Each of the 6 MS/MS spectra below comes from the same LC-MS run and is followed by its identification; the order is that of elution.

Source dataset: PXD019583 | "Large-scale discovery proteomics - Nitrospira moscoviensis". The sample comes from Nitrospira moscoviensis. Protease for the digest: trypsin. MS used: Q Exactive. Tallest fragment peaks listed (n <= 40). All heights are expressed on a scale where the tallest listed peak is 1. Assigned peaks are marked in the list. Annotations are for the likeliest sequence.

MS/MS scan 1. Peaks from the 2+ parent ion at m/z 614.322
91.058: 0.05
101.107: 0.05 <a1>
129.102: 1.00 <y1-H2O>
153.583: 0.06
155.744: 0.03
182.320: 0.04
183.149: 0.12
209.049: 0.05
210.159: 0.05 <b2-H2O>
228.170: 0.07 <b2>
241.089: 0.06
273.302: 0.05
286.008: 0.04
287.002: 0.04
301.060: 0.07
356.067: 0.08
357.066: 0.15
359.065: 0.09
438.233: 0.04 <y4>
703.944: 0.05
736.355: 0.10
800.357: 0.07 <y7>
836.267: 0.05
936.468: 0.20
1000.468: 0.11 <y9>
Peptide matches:
1. KVTVSQM[Oxidation]GSFK (0.90)
Matched intensity: 51% | Cleavages seen: 3 of 10

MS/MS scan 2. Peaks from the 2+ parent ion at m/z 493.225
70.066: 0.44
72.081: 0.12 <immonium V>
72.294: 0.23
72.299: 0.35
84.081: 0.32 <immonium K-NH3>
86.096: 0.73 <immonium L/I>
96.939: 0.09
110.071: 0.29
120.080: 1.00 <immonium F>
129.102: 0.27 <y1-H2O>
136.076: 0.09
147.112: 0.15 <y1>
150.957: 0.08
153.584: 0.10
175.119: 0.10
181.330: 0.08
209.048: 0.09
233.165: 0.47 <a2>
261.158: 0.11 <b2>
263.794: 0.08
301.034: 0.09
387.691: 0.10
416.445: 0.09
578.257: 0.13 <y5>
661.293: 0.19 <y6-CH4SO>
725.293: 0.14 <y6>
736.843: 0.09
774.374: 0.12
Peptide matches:
1. FLM[Oxidation]DGC[Carbamidomethyl]VK (0.90)
Matched intensity: 59% | Cleavages seen: 3 of 7

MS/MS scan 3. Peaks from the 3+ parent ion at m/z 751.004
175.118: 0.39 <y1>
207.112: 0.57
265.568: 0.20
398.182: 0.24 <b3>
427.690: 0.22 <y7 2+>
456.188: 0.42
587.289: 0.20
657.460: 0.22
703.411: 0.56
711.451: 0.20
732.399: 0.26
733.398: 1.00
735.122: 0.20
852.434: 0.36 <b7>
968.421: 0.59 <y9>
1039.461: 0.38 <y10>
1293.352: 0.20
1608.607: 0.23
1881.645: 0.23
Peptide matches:
1. M[Oxidation]HLVNQIC[Carbamidomethyl]EAAGGPC[Carbamidomethyl]TYTGR (0.90)
Matched intensity: 33% | Cleavages seen: 6 of 19

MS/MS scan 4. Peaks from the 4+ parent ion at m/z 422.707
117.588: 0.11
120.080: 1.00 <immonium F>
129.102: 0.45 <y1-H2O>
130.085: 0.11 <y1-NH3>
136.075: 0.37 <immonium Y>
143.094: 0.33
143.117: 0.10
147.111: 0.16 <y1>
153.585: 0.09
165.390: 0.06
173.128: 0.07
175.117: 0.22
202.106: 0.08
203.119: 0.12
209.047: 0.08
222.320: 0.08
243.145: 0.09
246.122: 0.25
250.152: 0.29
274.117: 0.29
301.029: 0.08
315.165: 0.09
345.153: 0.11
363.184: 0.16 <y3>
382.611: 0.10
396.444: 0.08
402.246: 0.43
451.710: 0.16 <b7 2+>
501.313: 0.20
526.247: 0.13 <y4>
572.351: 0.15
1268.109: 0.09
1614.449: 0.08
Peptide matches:
1. MKDYHINIFYSEK (0.90)
Matched intensity: 41% | Cleavages seen: 4 of 12

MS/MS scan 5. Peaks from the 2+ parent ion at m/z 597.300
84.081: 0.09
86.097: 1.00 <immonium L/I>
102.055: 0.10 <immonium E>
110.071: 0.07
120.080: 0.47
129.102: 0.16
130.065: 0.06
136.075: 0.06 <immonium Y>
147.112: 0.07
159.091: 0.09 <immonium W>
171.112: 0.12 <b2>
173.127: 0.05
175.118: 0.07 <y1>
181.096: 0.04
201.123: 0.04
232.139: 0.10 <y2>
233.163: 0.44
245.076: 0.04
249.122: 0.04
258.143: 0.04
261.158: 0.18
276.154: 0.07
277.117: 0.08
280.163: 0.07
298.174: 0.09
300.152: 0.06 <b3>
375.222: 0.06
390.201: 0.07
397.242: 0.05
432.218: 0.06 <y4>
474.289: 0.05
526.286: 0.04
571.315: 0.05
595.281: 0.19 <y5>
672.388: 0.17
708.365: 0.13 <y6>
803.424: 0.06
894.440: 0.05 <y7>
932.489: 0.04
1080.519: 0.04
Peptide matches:
1. LGEWLYAEGR (0.99)
Matched intensity: 42% | Cleavages seen: 7 of 9

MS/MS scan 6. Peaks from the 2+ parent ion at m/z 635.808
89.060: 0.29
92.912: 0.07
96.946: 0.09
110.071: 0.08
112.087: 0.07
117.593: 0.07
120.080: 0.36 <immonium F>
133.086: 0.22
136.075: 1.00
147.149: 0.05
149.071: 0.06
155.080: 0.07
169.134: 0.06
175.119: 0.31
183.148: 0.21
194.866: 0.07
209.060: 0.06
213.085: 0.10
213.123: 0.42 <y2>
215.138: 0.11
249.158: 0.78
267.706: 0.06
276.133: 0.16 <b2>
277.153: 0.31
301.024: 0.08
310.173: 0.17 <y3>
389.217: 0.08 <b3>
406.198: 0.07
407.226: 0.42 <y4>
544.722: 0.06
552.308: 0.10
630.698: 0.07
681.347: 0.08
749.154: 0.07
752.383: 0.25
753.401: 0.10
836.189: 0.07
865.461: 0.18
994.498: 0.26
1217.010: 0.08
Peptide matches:
1. FQLMAGDTPPPP (0.90)
Matched intensity: 22% | Cleavages seen: 5 of 11